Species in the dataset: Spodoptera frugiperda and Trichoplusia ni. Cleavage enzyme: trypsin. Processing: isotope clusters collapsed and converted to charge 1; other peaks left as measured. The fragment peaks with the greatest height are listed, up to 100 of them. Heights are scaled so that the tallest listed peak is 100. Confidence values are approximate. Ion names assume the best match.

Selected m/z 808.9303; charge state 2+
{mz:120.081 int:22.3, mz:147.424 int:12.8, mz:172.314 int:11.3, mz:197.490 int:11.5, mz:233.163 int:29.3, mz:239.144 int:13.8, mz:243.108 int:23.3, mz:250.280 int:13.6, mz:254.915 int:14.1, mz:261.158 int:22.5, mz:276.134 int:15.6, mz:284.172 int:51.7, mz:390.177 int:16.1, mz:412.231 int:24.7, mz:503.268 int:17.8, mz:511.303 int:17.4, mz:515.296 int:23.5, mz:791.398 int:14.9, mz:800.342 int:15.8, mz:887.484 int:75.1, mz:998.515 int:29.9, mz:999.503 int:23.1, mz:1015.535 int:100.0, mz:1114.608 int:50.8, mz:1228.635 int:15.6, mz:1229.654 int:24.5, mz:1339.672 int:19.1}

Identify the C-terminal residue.
K (lysine).

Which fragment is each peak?
284.172 -> y2; 412.231 -> y3; 511.303 -> y4; 887.484 -> y7; 1015.535 -> y8; 1114.608 -> y9; 1228.635 -> y10; 261.158 -> b2; 503.268 -> b4; 998.515 -> y8-NH3; 1339.672 -> y11-NH3; 233.163 -> a2; 243.108 -> int QN; 276.134 -> int FQ; 390.177 -> int FQN; 120.081 -> Imm-F

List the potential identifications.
{"IFQNVQYNVVQHK": "99%"}

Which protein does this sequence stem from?
Condensin complex subunit 3 isoform X1 (LOC118274883, A0A9R0DT66, Spodoptera frugiperda), residues 28 to 40 (other genes whose proteins hold it: 2).

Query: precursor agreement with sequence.
Theoretical m/z = 808.9308, thus error = -0.6 ppm.

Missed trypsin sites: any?
None.